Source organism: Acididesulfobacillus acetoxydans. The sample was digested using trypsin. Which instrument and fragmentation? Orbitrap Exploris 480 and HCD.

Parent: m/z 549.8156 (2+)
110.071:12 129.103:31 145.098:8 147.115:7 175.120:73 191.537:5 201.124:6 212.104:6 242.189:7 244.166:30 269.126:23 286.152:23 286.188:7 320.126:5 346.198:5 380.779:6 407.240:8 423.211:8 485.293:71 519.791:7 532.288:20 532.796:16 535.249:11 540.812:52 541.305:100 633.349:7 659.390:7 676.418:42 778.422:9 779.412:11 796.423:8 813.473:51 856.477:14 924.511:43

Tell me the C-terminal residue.
Residue: arginine (R).

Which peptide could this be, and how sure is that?
ERHPIYKR - 99%

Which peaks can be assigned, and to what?
175.120 y1, 676.418 y5, 813.473 y6, 407.240 y6++, 485.293 y7++, 286.152 b2, 423.211 b3, 633.349 b5, 796.423 b6, 924.511 b7, 286.188 y2-NH3, 659.390 y5-NH3, 269.126 b2-NH3, 540.812 precursor-H2O++, 541.305 precursor-NH3++, 110.071 imm(H)

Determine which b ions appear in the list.
b2, b3, b5, b6 and b7.

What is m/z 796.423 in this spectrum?
Identity of m/z 796.423: b6 - the first 6 residues (ERHPIY), charge 1+.

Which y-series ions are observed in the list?
y1, y5, y6 and y7.

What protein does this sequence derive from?
Small ribosomal subunit protein uS17 (rpsQ, A0A8S0X3J5), residues 30 to 37.